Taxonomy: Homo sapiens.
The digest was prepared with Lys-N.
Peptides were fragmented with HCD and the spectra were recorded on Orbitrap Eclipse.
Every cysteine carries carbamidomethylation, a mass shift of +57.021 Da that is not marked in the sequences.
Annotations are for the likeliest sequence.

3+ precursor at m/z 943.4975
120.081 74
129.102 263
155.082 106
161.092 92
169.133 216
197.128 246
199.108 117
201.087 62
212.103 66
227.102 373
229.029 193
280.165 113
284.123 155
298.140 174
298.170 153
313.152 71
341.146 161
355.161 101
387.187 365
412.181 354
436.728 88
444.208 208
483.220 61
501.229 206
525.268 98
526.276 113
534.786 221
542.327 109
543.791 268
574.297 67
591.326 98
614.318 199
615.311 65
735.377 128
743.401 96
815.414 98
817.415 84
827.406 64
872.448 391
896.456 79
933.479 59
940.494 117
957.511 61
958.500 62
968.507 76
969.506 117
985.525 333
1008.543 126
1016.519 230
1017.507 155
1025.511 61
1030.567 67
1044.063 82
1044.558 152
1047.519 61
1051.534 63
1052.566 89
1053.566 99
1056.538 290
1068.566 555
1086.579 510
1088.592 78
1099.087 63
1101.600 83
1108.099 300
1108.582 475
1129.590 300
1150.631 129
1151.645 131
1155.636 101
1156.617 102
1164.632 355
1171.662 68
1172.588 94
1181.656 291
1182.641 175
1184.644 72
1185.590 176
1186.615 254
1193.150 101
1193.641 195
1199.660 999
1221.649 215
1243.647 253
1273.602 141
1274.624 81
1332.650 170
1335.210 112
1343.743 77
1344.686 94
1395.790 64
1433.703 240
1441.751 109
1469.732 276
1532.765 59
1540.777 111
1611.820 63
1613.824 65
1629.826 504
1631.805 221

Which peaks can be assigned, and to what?
| m/z | ion |
|---|---|
| 161.092 | y2 |
| 387.187 | y4 |
| 444.208 | y5 |
| 501.229 | y6 |
| 614.318 | y7 |
| 969.506 | y10 |
| 1056.538 | y11 |
| 1185.590 | y12 |
| 1332.650 | y13 |
| 1433.703 | y14 |
| 1532.765 | y15 |
| 1629.826 | y16 |
| 815.414 | y16²⁺ |
| 542.327 | b5 |
| 743.401 | b7 |
| 872.448 | b8 |
| 436.728 | b8²⁺ |
| 985.525 | b9 |
| 1086.579 | b10 |
| 543.791 | b10²⁺ |
| 1199.660 | b11 |
| 1395.790 | b13 |
| 1008.543 | b18²⁺ |
| 1044.063 | b19²⁺ |
| 1108.099 | b20²⁺ |
| 1164.632 | b21²⁺ |
| 1193.150 | b22²⁺ |
| 1221.649 | b23²⁺ |
| 483.220 | y6-H2O |
| 1611.820 | y16-H2O |
| 968.507 | b9-NH3 |
| 1068.566 | b10-H2O |
| 534.786 | b10-H2O²⁺ |
| 1181.656 | b11-H2O |
| 1182.641 | b11-NH3 |
| 591.326 | b11-H2O²⁺ |
| 1099.087 | b20-H2O²⁺ |
| 1155.636 | b21-H2O²⁺ |
| 1184.644 | b22-NH3²⁺ |
| 1171.662 | a11 |
| 155.082 | internal-GP |
| 169.133 | internal-PV-CO |
| 197.128 | internal-PV |
| 199.108 | internal-PE-CO |
| 201.087 | internal-EA |
| 212.103 | internal-GGP |
| 227.102 | internal-PE |
| 284.123 | internal-GPE |
| 298.140 | internal-PEA |
| 341.146 | internal-GGPE |
| 355.161 | internal-GPEA |
| 120.081 | F immonium |
| 1044.558 | b19²⁺+i |

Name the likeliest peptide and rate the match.
* KLATQSNEITIPVTFESRAQLGGPEAA | near certain, 99%

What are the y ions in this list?
y2, y4, y5, y6, y7, y10, y11, y12, y13, y14, y15 and y16.